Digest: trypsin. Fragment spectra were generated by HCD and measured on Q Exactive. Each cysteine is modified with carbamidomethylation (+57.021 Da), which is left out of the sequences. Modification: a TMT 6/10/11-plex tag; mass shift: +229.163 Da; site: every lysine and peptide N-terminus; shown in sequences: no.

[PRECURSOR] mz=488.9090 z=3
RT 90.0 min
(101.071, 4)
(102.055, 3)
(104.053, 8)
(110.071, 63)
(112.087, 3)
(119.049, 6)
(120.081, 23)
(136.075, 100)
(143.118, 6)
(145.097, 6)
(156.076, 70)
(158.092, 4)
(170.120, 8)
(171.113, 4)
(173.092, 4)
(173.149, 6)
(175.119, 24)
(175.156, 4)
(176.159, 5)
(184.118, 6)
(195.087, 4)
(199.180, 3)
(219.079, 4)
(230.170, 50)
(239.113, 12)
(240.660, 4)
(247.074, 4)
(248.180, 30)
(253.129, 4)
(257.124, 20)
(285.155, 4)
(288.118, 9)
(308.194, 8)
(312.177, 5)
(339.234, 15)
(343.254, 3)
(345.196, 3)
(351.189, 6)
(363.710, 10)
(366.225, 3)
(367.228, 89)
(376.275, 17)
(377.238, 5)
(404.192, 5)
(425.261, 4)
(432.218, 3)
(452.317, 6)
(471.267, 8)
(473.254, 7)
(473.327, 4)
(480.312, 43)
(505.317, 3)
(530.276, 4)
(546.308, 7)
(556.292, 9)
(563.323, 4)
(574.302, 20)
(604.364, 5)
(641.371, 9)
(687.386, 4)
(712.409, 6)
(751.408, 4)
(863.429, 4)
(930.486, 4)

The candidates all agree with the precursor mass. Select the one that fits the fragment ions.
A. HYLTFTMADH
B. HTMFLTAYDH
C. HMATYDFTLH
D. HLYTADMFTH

Pick D, HLYTADMFTH.

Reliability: 98%
Peak annotations:
  104.053 M immonium
  110.071 H immonium
  120.081 F immonium
  136.075 Y immonium
  145.097 int. TA-CO
  156.076 y1
  173.092 int. TA
  184.118 b1 2+
  219.079 int. DM-CO
  230.170 cleaved tag
  239.113 y2-H2O
  240.660 b2 2+
  247.074 int. DM
  257.124 y2
  288.118 int. TAD
  339.234 a1
  363.710 b4-H2O 2+
  367.228 b1
  404.192 y3
  452.317 a2
  480.312 b2
  930.486 b6